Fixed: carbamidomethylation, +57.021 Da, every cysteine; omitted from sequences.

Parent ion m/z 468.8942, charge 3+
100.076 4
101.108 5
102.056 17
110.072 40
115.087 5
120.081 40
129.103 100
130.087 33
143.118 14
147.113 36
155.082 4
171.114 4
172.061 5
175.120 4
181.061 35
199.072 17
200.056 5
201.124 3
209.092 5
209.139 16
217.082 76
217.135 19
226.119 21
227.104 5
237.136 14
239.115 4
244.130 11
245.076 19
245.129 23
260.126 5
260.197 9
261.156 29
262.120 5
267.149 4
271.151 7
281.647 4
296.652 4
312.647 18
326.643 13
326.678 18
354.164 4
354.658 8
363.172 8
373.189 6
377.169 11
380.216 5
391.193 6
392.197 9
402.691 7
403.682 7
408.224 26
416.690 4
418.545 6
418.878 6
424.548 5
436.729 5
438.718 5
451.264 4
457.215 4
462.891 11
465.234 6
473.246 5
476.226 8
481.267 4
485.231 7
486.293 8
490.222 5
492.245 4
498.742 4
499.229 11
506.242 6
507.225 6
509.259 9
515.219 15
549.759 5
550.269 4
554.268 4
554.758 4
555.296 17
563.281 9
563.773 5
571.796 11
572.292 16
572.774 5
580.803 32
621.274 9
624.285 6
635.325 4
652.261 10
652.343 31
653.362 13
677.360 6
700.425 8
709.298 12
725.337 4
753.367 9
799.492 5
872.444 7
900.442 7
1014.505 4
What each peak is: 101.108 K immonium | 102.056 E immonium | 110.072 H immonium | 120.081 F immonium | 129.103 y1-H2O | 130.087 y1-NH3 | 147.113 y1 | 217.082 a2 | 217.135 internal PF-CO | 239.115 internal HT | 244.130 y2-NH3 | 245.076 b2 | 245.129 internal PF | 261.156 y2 | 262.120 internal FN | 271.151 internal GGR | 326.643 b6++ | 326.678 y5++ | 377.169 b7++ | 391.193 y3-NH3 | 392.197 internal PFF | 408.224 y3 | 416.690 b8-H2O++ | 436.729 y7-H2O++ | 462.891 prec-H2O+++ | 490.222 b9-H2O++ | 499.229 b9++ | 506.242 internal PFFN | 515.219 b5 | 555.296 y4 | 571.796 y10-H2O++ | 572.292 y10-NH3++ | 580.803 y10++ | 621.274 b11-NH3++ | 635.325 y5-NH3 | 652.343 y5 | 872.444 y7-H2O
Best match: DEGGRHTPFFNK
Conf.: almost certain
Modified residues: none
Elemental formula: C62H89N19O19
Theoretical neutral mass: 1403.6582 Da
Mass error: +1.8 ppm
Matched intensity: 61%
Cleavages seen: 8 of 11
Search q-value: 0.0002
Protein match: Elongation factor Tu (tuf, B0MHF0)
Protein positions: 318-329
Protein's organism: Anaerostipes caccae

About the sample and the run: Species in the dataset: Anaerostipes caccae and Pseudoramibacter alactolyticus. Enzymatic digestion was performed using trypsin. Instrument and fragmentation method: Q Exactive, HCD.